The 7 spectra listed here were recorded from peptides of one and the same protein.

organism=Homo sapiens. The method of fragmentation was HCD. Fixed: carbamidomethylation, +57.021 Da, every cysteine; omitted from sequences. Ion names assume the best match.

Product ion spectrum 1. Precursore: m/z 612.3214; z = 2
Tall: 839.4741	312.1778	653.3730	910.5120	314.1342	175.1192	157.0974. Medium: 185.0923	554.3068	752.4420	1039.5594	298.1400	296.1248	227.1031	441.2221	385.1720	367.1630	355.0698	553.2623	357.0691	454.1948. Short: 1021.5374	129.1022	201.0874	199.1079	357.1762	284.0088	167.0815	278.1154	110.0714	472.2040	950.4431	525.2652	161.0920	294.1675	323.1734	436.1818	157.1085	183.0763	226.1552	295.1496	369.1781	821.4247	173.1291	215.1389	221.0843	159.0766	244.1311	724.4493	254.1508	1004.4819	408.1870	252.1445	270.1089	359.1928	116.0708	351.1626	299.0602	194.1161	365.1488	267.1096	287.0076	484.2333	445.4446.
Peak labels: 175.1192 -> y_1+ +R; 312.1778 -> y_2+ +H; 441.2221 -> y_3+ +E; 554.3068 -> y_4+ +L; 653.3730 -> y_5+ +V; 752.4420 -> y_6+ +V; 839.4741 -> y_7+ +S; 910.5120 -> y_8+ +A; 1039.5594 -> y_9+ +Q(deam); 185.0923 -> b_2+ +SP; 314.1342 -> b_3+ +Q(deam); 385.1720 -> b_4+ +A; 472.2040 -> b_5+ +S; 525.2652 -> b_10++; 157.1085 -> y_1-H2O+; 294.1675 -> y_2-H2O+; 295.1496 -> y_2-NH3+; 1021.5374 -> y_9-H2O+; 167.0815 -> b_2-H2O+; 296.1248 -> b_3-H2O+; 367.1630 -> b_4-H2O+; 454.1948 -> b_5-H2O+; 553.2623 -> b_6-H2O+; 157.0974 -> a_2+; 357.1762 -> a_4+; 159.0766 -> internal-AS; 199.1079 -> internal-PQ(deam)-CO; 201.0874 -> internal-Q(deam)A; 227.1031 -> internal-PQ(deam); 267.1096 -> internal-EH; 298.1400 -> internal-PQ(deam)A; 110.0714 -> H immonium
Match: SPQ(deam)ASVVLEHR (confidence 0.99)

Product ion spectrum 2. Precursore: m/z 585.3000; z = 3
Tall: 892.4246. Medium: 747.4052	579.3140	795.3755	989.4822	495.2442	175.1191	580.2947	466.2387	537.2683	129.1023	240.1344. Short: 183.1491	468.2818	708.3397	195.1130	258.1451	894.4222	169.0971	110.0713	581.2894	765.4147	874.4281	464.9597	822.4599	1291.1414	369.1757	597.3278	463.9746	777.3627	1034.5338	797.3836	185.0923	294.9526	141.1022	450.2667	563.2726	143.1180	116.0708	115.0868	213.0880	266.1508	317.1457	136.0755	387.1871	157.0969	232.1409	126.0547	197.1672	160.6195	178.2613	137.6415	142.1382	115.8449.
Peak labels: 175.1191 -> y_1+ +R; 232.1409 -> y_2+ +G; 466.2387 -> y_4+ +SF; 708.3397 -> y_6+ +QN; 795.3755 -> y_7+ +S; 892.4246 -> y_8+ +P; 989.4822 -> y_9+ +P; 495.2442 -> y_9++; 258.1451 -> b_2+ +EK; 387.1871 -> b_3+ +E; 765.4147 -> b_7+; 777.3627 -> y_7-H2O+; 240.1344 -> b_2-H2O+; 369.1757 -> b_3-H2O+; 185.0923 -> b_3-H2O++; 537.2683 -> b_5-H2O+; 747.4052 -> b_7-H2O+; 141.1022 -> internal-PA-CO; 169.0971 -> internal-PA; 195.1130 -> internal-PP; 266.1508 -> internal-PAP
Match: EKEPAPLPPSQNSFGR (confidence 0.99)

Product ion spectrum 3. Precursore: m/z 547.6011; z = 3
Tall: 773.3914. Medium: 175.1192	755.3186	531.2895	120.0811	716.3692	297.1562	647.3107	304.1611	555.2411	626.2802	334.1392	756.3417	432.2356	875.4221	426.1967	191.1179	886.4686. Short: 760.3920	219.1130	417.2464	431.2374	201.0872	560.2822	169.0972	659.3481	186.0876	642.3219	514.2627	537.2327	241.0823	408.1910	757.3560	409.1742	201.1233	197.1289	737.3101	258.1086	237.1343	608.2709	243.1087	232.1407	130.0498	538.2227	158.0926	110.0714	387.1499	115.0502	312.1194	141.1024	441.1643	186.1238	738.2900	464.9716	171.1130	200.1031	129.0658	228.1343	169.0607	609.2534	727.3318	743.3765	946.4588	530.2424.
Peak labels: 175.1192 -> y_1+ +R; 304.1611 -> y_2+ +E; 417.2464 -> y_3+ +L; 531.2895 -> y_4+ +N; 659.3481 -> y_5+ +Q; 716.3692 -> y_6+ +G; 773.3914 -> y_7+ +G; 886.4686 -> y_8+ +L; 169.0972 -> b_2+ +PA; 297.1562 -> b_3+ +Q; 426.1967 -> b_4+ +E; 555.2411 -> b_5+ +E; 626.2802 -> b_6+ +A; 755.3186 -> b_7+ +E; 158.0926 -> y_1-NH3+; 514.2627 -> y_4-NH3+; 642.3219 -> y_5-NH3+; 408.1910 -> b_4-H2O+; 409.1742 -> b_4-NH3+; 537.2327 -> b_5-H2O+; 608.2709 -> b_6-H2O+; 609.2534 -> b_6-NH3+; 737.3101 -> b_7-H2O+; 738.2900 -> b_7-NH3+; 141.1024 -> a_2+; 727.3318 -> a_7+; 115.0502 -> internal-GG; 171.1130 -> internal-LG; 186.0876 -> internal-GQ; 200.1031 -> internal-AQ; 201.0872 -> internal-EA; 228.1343 -> internal-NL; 243.1087 -> internal-QN; 258.1086 -> internal-QE; 387.1499 -> internal-QEE
Match: PAQEEAELGGQNLER (confidence 0.99)

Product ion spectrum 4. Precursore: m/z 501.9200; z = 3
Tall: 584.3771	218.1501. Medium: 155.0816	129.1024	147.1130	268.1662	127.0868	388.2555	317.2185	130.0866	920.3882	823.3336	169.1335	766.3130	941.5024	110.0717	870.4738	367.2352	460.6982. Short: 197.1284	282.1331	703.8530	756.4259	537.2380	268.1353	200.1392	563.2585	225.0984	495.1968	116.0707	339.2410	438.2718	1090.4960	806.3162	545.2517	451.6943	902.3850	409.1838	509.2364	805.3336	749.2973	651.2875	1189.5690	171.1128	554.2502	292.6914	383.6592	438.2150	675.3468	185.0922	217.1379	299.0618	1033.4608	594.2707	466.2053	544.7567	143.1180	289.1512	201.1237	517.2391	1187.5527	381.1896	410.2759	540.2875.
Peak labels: 147.1130 -> y_1+ +K; 218.1501 -> y_2+ +A; 317.2185 -> y_3+ +V; 388.2555 -> y_4+ +A; 584.3771 -> y_6+ +PV; 292.6914 -> y_6++; 756.4259 -> y_8+ +GD; 870.4738 -> y_9+ +N; 941.5024 -> y_10+ +A; 675.3468 -> y_14++; 703.8530 -> y_15++ +G; 155.0816 -> b_2+ +PG; 563.2585 -> b_6+; 282.1331 -> b_6++; 920.3882 -> b_10+; 460.6982 -> b_10++; 1187.5527 -> b_13+ +PVA; 594.2707 -> b_13++; 129.1024 -> y_1-H2O+; 130.0866 -> y_1-NH3+; 200.1392 -> y_2-H2O+; 201.1237 -> y_2-NH3+; 545.2517 -> b_6-H2O+; 902.3850 -> b_10-H2O+; 451.6943 -> b_10-H2O++; 127.0868 -> a_2+; 143.1180 -> internal-VA-CO; 169.1335 -> internal-PV-CO; 171.1128 -> internal-VA; 185.0922 -> internal-PS; 197.1284 -> internal-PV; 225.0984 -> internal-SH; 268.1662 -> internal-PVA; 367.2352 -> internal-PVAV; 409.1838 -> internal-PSSH; 438.2718 -> internal-PVAVA; 110.0717 -> H immonium
Match: PGPSSHANGDPVAVAK (confidence 0.90)

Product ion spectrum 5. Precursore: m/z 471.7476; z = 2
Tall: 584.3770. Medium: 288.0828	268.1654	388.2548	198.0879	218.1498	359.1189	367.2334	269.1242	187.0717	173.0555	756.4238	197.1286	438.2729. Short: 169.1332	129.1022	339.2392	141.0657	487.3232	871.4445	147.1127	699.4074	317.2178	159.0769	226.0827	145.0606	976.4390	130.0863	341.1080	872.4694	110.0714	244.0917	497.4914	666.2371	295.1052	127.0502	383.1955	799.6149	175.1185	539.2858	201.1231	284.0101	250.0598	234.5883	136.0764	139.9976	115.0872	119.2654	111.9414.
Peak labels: 147.1127 -> y_1+ +K; 218.1498 -> y_2+ +A; 317.2178 -> y_3+ +V; 388.2548 -> y_4+ +A; 487.3232 -> y_5+ +V; 584.3770 -> y_6+ +P; 699.4074 -> y_7+ +D; 756.4238 -> y_8+ +G; 871.4445 -> y_9+ +N(deam); 187.0717 -> b_2+ +AN(deam); 244.0917 -> b_3+ +G; 359.1189 -> b_4+ +D; 129.1022 -> y_1-H2O+; 130.0863 -> y_1-NH3+; 201.1231 -> y_2-NH3+; 226.0827 -> b_3-H2O+; 341.1080 -> b_4-H2O+; 159.0769 -> a_2+; 145.0606 -> internal-N(deam)G-CO; 169.1332 -> internal-PV-CO; 173.0555 -> internal-N(deam)G; 197.1286 -> internal-PV; 268.1654 -> internal-PVA; 288.0828 -> internal-N(deam)GD; 367.2334 -> internal-PVAV; 438.2729 -> internal-PVAVA
Match: AN(deam)GDPVAVAK (confidence 0.99)

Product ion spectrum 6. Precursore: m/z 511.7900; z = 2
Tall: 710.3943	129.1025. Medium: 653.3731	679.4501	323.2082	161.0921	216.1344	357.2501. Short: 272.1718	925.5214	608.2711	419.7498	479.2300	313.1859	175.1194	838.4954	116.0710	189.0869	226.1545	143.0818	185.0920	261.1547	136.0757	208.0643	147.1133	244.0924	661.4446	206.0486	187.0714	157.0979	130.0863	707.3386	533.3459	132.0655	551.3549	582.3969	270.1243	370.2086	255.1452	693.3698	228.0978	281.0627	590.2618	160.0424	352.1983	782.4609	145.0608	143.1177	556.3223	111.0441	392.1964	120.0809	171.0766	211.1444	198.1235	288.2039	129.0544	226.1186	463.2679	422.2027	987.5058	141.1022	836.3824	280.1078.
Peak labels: 175.1194 -> y_1+ +R; 272.1718 -> y_2+ +P; 556.3223 -> y_5+ +GNI; 653.3731 -> y_6+ +P; 710.3943 -> y_7+ +G; 838.4954 -> y_8+ +K; 419.7498 -> y_8++; 925.5214 -> y_9+ +S; 463.2679 -> y_9++; 185.0920 -> b_2+ +PS; 313.1859 -> b_3+ +K; 370.2086 -> b_4+ +G; 255.1452 -> y_2-NH3+; 693.3698 -> y_7-NH3+; 352.1983 -> b_4-H2O+; 157.0979 -> a_2+
Match: PSKGPGNIPR (confidence 0.99)

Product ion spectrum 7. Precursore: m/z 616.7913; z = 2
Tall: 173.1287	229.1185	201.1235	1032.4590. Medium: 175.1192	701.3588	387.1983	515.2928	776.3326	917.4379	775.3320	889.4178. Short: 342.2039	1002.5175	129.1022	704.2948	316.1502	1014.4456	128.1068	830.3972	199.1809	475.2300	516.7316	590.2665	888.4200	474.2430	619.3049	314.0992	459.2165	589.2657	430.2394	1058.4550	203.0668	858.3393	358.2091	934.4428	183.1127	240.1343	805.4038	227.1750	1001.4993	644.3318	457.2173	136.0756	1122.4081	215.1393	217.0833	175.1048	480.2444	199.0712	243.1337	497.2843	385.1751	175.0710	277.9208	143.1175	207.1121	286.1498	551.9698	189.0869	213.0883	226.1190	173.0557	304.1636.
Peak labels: 175.1192 -> y_1+ +R; 387.1983 -> y_3+ +PD; 515.2928 -> y_4+ +K; 644.3318 -> y_5+ +E; 701.3588 -> y_6+ +G; 830.3972 -> y_7+ +E; 917.4379 -> y_8+ +S; 459.2165 -> y_8++; 1032.4590 -> y_9+ +D; 516.7316 -> y_9++; 201.1235 -> b_2+ +SI; 316.1502 -> b_3+ +D; 1058.4550 -> b_10+; 497.2843 -> y_4-H2O+; 1014.4456 -> y_9-H2O+; 183.1127 -> b_2-H2O+; 385.1751 -> b_4-H2O+; 173.1287 -> a_2+; 175.0710 -> internal-DS-CO; 189.0869 -> internal-SE-CO; 199.0712 -> internal-SE-H2O; 203.0668 -> internal-DS; 213.0883 -> internal-PD; 217.0833 -> internal-SE; 229.1185 -> internal-ID
Match: SIDSEGEKPDR (confidence 0.99)

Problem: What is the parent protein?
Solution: Break repair meiotic recombinase recruitment factor 1 (BRME1, Q0VDD7).

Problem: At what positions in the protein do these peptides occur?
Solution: EKEPAPLPPSQNSFGR (86-101), SIDSEGEKPDR (239-249), PAQEEAELGGQNLER (454-468), SPQASVVLEHR (476-486), PGPSSHANGDPVAVAK (569-584), ANGDPVAVAK (575-584), PSKGPGNIPR (651-660).

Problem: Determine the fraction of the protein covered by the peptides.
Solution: 79 of its 668 residues (12%).